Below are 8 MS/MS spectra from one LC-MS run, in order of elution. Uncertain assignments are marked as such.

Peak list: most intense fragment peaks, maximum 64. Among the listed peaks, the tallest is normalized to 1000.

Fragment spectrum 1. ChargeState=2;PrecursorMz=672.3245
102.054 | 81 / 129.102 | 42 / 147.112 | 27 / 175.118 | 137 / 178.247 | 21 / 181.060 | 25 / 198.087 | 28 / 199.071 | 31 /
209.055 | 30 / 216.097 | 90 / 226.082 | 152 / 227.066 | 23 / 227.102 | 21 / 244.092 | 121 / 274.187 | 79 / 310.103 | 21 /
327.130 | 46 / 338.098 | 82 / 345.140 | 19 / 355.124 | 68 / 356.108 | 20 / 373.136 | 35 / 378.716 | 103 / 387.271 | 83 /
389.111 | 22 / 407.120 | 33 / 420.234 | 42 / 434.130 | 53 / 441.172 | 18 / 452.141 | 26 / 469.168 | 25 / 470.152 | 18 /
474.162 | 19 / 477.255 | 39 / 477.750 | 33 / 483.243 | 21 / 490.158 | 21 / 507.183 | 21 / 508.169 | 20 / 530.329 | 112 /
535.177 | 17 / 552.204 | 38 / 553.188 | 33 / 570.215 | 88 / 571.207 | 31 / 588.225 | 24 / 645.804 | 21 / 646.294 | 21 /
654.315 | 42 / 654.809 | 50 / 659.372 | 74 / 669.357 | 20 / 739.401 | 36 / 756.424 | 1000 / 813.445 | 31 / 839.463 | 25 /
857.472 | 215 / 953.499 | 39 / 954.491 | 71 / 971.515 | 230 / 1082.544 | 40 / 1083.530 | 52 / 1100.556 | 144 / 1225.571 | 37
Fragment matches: y1 +R = 175.118; y2 +V = 274.187; y3 +L = 387.271; y4 +E(+14.02) = 530.329; y5 +E = 659.372; y6 +P = 756.424; y6²⁺ = 378.716; y7 +T = 857.472; y8 +N = 971.515; y9 +E = 1100.556; b2 +EN = 244.092; b3 +E = 373.136; b5 +NT = 588.225; y6-NH3 = 739.401; y7-H2O = 839.463; y7-H2O²⁺ = 420.234; y8-H2O = 953.499; y8-NH3 = 954.491; y8-H2O²⁺ = 477.255; y8-NH3²⁺ = 477.750; y9-H2O = 1082.544; y9-NH3 = 1083.530; b2-H2O = 226.082; b2-NH3 = 227.066; b3-H2O = 355.124; b3-NH3 = 356.108; b4-H2O = 469.168; b4-NH3 = 470.152; b5-H2O = 570.215; a1 = 102.054; a2 = 216.097; a3 = 345.140; internal-PE = 227.102; internal-PEE(+14.02)L = 483.243
Peptide matches:
#1 ENENTPEE(+14.02)LVR [85%]
Modified residues: methylation on E8; Precursor neutral mass: 1342.634 Da

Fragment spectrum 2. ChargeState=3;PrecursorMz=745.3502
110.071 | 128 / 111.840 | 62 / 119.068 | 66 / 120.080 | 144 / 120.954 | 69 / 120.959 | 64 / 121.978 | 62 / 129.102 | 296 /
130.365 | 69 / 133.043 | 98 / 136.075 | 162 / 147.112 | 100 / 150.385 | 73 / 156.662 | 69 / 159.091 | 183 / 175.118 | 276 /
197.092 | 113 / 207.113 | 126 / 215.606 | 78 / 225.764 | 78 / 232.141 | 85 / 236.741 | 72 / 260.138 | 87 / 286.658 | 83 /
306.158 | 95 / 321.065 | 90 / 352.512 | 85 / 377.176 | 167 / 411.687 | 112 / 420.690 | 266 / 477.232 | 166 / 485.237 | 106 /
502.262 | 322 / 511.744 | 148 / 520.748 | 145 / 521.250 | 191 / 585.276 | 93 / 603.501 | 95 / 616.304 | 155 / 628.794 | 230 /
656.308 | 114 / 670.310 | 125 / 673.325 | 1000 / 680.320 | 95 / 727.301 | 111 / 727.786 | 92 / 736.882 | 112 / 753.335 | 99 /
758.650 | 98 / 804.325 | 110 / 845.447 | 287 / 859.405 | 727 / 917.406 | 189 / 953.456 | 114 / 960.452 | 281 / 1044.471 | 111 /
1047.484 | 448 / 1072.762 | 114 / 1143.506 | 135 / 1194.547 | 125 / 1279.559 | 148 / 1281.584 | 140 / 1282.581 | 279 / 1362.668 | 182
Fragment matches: y1 +R = 175.118; y4 +PTE = 502.262; y5 +N = 616.304; y6 +G = 673.325; y7 +W = 859.405; y8 +T = 960.452; y9 +S = 1047.484; y10 +F = 1194.547; y11 +S = 1281.584; b6 = 753.335; b6²⁺ = 377.176; b7²⁺ +S = 420.690; b8 +L = 953.456; b8²⁺ = 477.232; b9²⁺ +S = 520.748; y4-NH3 = 485.237; y18-H2O²⁺ = 1044.471; b7-H2O²⁺ = 411.687; b9-H2O²⁺ = 511.744; b10-H2O²⁺ = 585.276; b11-H2O²⁺ = 628.794; immonium H = 110.071; immonium F = 120.080; immonium W = 159.091
Peptide matches:
#1 KW(+15.99)NNGHSLSFSTWGNPTER [60%]
#2 KWNNGH(+15.99)SLSFSTWGNPTER [10%]
Too few site-determining ions to place the modification firmly.
Precursor neutral mass: 2233.029 Da

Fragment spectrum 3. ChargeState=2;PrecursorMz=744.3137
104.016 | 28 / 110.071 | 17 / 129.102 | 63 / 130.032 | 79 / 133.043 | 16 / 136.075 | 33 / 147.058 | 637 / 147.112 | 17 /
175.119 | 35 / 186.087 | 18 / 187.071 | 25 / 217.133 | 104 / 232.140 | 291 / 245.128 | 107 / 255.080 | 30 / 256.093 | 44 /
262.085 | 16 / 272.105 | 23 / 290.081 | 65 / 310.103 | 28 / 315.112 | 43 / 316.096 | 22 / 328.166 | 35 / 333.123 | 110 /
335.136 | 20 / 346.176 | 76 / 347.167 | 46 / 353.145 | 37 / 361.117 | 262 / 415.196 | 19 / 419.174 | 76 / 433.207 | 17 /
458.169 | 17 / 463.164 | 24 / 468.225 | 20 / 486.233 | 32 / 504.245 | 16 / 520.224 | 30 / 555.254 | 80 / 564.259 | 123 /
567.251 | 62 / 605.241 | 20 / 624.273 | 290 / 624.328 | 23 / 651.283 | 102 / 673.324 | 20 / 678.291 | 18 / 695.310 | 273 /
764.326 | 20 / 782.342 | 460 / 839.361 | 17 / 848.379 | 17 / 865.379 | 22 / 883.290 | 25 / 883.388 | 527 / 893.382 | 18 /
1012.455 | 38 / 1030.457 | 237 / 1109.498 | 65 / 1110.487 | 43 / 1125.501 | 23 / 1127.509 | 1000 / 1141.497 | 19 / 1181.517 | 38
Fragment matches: y1 +R = 175.119; y2 +G = 232.140; y3 +D = 347.167; y5 +GY = 567.251; y6 +G = 624.273; y7 +A = 695.310; y8 +S = 782.342; y9 +T = 883.388; y10 +F = 1030.457; y11 +P = 1127.509; y11²⁺ = 564.259; y12²⁺ +C(+71.04) = 651.283; b2 +AD = 187.071; b3 +C(+71.04) = 361.117; b4 +P = 458.169; b5 +F = 605.241; y8-H2O = 764.326; y9-H2O = 865.379; y10-H2O = 1012.455; y11-H2O = 1109.498; y11-NH3 = 1110.487; y11-H2O²⁺ = 555.254; a3 = 333.123; internal-AGG = 186.087; internal-PF-CO = 217.133; internal-PF = 245.128; internal-DC(+71.04)-CO = 262.085; internal-C(+71.04)P = 272.105; internal-DC(+71.04) = 290.081; internal-PFT-H2O = 328.166; internal-PFT = 346.176; internal-C(+71.04)PF = 419.174; internal-PFTS = 433.207; internal-PFTSA = 504.245; internal-C(+71.04)PFT = 520.224; immonium Y = 136.075
Peptide matches:
#1 ADC(+71.04)PFTSAGGYDGR [90%]
Modified residues: propionamide on C3; Precursor neutral mass: 1486.613 Da

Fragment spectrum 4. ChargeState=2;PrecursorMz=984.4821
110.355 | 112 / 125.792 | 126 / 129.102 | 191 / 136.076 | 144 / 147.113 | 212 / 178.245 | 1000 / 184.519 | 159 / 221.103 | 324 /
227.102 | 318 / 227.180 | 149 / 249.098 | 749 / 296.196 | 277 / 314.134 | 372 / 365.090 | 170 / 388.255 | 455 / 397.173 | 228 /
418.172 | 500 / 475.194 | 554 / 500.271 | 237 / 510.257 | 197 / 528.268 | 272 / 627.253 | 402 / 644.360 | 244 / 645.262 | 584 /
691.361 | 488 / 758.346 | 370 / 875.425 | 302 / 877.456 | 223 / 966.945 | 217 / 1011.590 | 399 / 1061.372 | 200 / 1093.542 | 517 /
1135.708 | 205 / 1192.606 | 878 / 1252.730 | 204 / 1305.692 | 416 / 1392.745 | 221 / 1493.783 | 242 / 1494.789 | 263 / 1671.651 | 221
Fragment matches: y1 +K = 147.113; y4 +GLA = 388.255; y7 +TSD = 691.361; y9 +SV = 877.456; y11 +TD = 1093.542; y12 +V = 1192.606; y13 +I = 1305.692; y15 +ST = 1493.783; b2 +(-18.01)-EH = 249.098; b4 +PE = 475.194; b8 = 875.425; y1-H2O = 129.102; b6-H2O = 645.262; b7-H2O = 758.346; a2 = 221.103; internal-PE = 227.102; internal-PES = 314.134; internal-PESTI = 528.268; y15 13C = 1494.789
Peptide matches:
#1 (-18.01)-EHPESTIVTDSVTSDGLAK [70%]
Precursor neutral mass: 1966.950 Da

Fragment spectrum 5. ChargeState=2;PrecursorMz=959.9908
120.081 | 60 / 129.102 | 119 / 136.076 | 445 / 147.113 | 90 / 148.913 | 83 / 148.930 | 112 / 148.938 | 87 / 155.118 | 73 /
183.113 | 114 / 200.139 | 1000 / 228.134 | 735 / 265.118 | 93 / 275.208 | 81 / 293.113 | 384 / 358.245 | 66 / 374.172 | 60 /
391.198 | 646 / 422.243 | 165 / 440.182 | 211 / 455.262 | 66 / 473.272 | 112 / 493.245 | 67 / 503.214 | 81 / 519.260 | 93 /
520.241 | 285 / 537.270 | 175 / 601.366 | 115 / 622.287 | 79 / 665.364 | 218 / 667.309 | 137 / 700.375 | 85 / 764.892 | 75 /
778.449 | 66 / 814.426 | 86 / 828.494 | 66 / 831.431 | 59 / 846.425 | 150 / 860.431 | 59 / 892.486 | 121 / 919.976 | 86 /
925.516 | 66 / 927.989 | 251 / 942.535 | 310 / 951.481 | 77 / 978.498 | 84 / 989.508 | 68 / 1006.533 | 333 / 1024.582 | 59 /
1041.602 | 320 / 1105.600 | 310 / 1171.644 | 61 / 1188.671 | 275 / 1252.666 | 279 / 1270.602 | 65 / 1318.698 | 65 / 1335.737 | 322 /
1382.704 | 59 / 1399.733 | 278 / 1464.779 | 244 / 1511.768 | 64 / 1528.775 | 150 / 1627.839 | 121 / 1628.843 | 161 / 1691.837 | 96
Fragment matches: -
Peptide matches: none found
Precursor neutral mass: 1917.967 Da

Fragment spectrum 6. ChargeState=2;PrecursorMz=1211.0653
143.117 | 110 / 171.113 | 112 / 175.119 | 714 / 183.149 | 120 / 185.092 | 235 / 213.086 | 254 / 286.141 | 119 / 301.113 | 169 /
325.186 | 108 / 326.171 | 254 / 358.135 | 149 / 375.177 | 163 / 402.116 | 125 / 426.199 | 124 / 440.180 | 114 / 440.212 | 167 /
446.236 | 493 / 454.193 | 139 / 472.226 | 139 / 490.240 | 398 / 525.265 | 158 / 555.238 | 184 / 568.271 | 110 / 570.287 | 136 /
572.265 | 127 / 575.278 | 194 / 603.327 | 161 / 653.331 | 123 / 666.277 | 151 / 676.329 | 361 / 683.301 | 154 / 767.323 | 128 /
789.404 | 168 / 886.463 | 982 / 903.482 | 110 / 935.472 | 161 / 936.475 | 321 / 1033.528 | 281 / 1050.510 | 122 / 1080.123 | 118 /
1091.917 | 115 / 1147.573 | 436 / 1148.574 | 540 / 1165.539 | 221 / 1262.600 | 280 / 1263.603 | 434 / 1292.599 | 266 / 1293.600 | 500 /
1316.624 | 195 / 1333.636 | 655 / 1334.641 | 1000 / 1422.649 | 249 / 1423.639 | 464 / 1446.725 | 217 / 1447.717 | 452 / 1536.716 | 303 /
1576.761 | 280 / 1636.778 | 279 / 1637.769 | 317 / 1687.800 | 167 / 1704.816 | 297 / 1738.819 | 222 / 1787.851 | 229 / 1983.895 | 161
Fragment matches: y1 +R = 175.119; y4 +GVD = 446.236; y5 +E = 575.278; y6 +T = 676.329; y7 +I = 789.404; y8 +P = 886.463; y9 +F = 1033.528; y10 +N(+0.98) = 1148.574; y11 +D = 1263.603; y12 +A = 1334.641; y13 +I = 1447.717; y14 +E = 1576.761; y15 +Q = 1704.816; b2 +GL = 171.113; b3 +D = 286.141; b6 +ANV = 570.287; y12-H2O = 1316.624; y15-NH3 = 1687.800; y16-CH4SO = 1787.851; b5-NH3 = 454.193; b7-CH4SO = 653.331; a2 = 143.117; internal-DAN = 301.113
Peptide matches:
#1 GLDANVM(+15.99)QEIADN(+0.98)FPITEGVDR [50%]
#2 GLDANVM(+15.99)Q(+0.98)EIADNFPITEGVDR [10%]
Too few site-determining ions to place the modification firmly.
Precursor neutral mass: 2420.116 Da

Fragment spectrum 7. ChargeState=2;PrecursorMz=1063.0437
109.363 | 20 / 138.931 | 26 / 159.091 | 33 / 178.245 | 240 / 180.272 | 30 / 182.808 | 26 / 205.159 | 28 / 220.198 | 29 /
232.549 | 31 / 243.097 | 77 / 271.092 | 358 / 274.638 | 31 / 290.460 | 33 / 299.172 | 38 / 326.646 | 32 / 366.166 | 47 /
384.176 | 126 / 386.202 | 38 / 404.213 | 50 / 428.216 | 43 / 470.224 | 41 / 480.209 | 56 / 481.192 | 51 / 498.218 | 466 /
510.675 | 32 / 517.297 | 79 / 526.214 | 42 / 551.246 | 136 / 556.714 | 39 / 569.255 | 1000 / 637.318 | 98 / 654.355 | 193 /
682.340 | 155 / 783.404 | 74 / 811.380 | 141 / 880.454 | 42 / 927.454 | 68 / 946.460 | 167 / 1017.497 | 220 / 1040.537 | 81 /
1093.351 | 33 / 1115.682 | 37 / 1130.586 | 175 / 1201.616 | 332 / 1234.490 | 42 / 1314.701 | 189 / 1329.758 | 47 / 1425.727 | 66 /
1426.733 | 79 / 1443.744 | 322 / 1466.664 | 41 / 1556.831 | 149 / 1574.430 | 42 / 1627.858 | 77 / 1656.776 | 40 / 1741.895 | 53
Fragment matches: y3 +QEK = 404.213; y4 +L = 517.297; y5 +H = 654.355; y6 +E = 783.404; y7 +Y = 946.460; y8 +A = 1017.497; y9 +L = 1130.586; y10 +A = 1201.616; y11 +I = 1314.701; y12 +E = 1443.744; y13 +I = 1556.831; y14 +A = 1627.858; y15 +N = 1741.895; b2 +(+26.02)-ED = 271.092; b3 +L = 384.176; b4 +N = 498.218; b5 +A = 569.255; b6 +I = 682.340; b7 +E = 811.380; y3-H2O = 386.202; y12-H2O = 1425.727; b3-H2O = 366.166; b4-H2O = 480.209; b4-NH3 = 481.192; b5-H2O = 551.246; a2 = 243.097; a4 = 470.224; internal-LNA = 299.172; internal-NAIE = 428.216; y12-H2O 13C = 1426.733
Peptide matches:
#1 (+26.02)-EDLNAIEIALAYEHLQEK [90%]
Modified residues: an acetaldehyde adduct on the N-terminus; Precursor neutral mass: 2124.073 Da

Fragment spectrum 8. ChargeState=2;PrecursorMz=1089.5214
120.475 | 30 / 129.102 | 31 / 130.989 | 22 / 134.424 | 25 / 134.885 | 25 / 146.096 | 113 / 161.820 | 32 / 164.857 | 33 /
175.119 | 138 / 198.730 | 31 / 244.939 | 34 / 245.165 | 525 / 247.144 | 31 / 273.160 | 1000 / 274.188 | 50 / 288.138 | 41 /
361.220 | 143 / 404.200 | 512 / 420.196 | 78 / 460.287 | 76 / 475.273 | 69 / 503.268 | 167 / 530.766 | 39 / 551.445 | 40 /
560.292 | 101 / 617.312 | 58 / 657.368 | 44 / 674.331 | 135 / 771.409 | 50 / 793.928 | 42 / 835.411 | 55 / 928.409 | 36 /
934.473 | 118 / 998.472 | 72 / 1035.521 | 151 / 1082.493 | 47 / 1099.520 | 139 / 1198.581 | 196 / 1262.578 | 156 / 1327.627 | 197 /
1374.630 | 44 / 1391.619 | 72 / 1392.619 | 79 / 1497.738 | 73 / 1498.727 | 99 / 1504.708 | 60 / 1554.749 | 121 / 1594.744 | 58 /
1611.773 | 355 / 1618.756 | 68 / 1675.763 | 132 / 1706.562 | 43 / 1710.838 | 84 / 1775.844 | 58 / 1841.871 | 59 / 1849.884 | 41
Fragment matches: y1 +R = 175.119; y2 +V = 274.188; y3 +S = 361.220; y4 +V = 460.287; y7 +NNM(+15.99) = 835.411; y8 +Y = 998.472; y9 +T = 1099.520; y10 +Y = 1262.578; y11 +E = 1391.619; y12 +L = 1504.708; y14 +GG = 1618.756; y15 +G = 1675.763; b2 +(+26.02)-VF = 273.160; b3 +M = 404.200; b4 +V = 503.268; b5 +G = 560.292; b6 +G = 617.312; b7 +G = 674.331; y6-CH4SO = 657.368; y7-CH4SO = 771.409; y8-CH4SO = 934.473; y9-CH4SO = 1035.521; y9-NH3 = 1082.493; y10-CH4SO = 1198.581; y11-CH4SO = 1327.627; y13-CH4SO = 1497.738; y14-CH4SO = 1554.749; y15-CH4SO = 1611.773; y16-CH4SO = 1710.838; a2 = 245.165; a4 = 475.273; internal-MVG = 288.138; y11 13C = 1392.619
Peptide matches:
#1 (+26.02)-VFMVGGGLEYTYNNM(+15.99)VSVR [90%]
Modified residues: an acetaldehyde adduct on the N-terminus and oxidation on M15; Precursor neutral mass: 2177.028 Da

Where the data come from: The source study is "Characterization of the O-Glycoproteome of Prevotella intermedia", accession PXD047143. Sample species: Prevotella intermedia ATCC 25611 = DSM 20706. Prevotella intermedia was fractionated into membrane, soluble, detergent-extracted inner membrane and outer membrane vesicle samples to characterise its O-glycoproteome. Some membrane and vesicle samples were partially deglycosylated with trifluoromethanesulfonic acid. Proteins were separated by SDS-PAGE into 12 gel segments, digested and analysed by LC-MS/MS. The sample: strain: ATCC 25611. Protease used: trypsin. Note that the instrument was Orbitrap Fusion Lumos.